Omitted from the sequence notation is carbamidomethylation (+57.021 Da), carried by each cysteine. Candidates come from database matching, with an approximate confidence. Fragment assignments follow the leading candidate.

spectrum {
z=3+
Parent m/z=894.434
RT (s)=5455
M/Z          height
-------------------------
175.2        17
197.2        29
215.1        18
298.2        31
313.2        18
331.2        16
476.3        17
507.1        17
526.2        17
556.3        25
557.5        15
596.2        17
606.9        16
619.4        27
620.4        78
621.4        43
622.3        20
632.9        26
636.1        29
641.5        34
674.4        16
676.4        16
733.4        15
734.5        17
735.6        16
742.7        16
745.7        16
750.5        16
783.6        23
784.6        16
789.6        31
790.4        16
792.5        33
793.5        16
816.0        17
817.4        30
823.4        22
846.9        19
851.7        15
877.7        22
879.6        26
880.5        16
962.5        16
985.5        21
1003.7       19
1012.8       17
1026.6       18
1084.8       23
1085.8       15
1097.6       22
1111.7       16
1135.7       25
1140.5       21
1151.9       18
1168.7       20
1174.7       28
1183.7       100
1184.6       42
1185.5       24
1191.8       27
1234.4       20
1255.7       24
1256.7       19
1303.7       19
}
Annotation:
- 1183.7: y22^2+
- 792.5: y7
- 298.2: b3-18
- 789.6: y22^3+
- 197.2: b2-18
- 1174.7: y22-18^2+
- 619.4: y5-17 or y12-18^2+
- 879.6: y8
- 1255.7: y12
- 1084.8: y20^2+
- 1097.6: y10
- 823.4: y23^3+
- 1168.7: y11
- 1234.4: y23^2+
- 1256.7: y12 isotope
- 1026.6: y9
- 175.2: y1
- 734.5: b7 or y14^2+
- 793.5: y7 isotope
- 962.5: b9
- 880.5: y8 isotope
Potential peptides:
1. LTTPTYGDLN[+0.9840]HLVSAAM[+15.9949]SGVTCSLR: fairly high, 85%
Chemical formula: C113H185N31O40S2 | Monoisotopic mass: 2680.2837 Da | Explained intensity: 37% | Bonds covered: 11 of 24 | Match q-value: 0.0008 | Precursor neutral mass: 2680.280 Da | Residues whose order the peaks leave open: L1-T2, P4-T5, Y6-L9, N10-V13, G19-L24

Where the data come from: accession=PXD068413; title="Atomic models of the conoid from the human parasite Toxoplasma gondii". The sample was prepared from Toxoplasma gondii. Proteolysis: trypsin. The spectra were recorded on Orbitrap Eclipse. MS2 resolution: low (0.5 m/z tolerance).